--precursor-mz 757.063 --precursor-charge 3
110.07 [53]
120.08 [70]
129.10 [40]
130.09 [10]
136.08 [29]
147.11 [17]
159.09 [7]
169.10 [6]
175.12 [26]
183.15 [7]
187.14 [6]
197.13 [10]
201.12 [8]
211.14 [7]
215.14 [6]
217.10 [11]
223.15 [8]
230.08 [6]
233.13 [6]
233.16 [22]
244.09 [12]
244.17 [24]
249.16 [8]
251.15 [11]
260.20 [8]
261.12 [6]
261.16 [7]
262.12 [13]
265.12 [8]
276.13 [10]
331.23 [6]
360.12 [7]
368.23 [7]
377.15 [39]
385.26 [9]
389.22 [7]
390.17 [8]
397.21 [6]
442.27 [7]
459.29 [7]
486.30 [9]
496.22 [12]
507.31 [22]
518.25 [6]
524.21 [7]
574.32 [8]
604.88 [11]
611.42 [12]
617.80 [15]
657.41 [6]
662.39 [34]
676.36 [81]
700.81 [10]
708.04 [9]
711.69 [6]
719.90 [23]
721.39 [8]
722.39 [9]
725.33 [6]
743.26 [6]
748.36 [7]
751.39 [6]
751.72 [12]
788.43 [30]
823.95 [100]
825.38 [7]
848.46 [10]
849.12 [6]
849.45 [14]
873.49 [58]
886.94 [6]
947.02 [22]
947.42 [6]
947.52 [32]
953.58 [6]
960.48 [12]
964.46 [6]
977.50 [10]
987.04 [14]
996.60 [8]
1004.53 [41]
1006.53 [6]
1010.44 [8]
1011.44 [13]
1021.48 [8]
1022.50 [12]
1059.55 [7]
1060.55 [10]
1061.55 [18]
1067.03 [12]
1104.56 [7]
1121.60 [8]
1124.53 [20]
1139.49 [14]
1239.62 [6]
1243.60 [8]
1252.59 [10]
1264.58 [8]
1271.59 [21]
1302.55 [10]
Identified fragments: 175.12 (y1) | 385.26 (y3) | 611.42 (y5) | 953.58 (y8) | 604.88 (y10^2) | 662.39 (y11^2) | 719.90 (y12^2) | 788.43 (y13^2) | 823.95 (y14^2) | 873.49 (y15^2) | 947.02 (y16^2) | 1004.53 (y17^2) | 1061.55 (y18^2) | 708.04 (y18^3) | 262.12 (b2) | 377.15 (b3) | 524.21 (b4) | 368.23 (y3-17) | 360.12 (b3-17) | 496.22 (a4) | 751.39 (parent-17^3) | 110.07 (imm(H)) | 120.08 (imm(F)) | 751.72 (parent-17^3 iso1) | 947.52 (y16^2 iso1)
Candidate: FNDFVAHDDRVENVILPLR
Posterior probability: 0.99
Mods: none; Formula: C102H157N29O30; Calculated monoisotopic mass: 2268.1651 Da; Bond coverage: 13 of 18; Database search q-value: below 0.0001

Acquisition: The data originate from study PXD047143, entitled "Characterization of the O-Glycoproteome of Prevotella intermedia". Organism of origin: Prevotella intermedia ATCC 25611 = DSM 20706. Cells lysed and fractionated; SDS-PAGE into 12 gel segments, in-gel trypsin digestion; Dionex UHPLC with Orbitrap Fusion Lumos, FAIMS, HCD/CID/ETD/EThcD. Sample details: strain: ATCC 25611. Digested with trypsin. Instrument of acquisition: Orbitrap Fusion Lumos.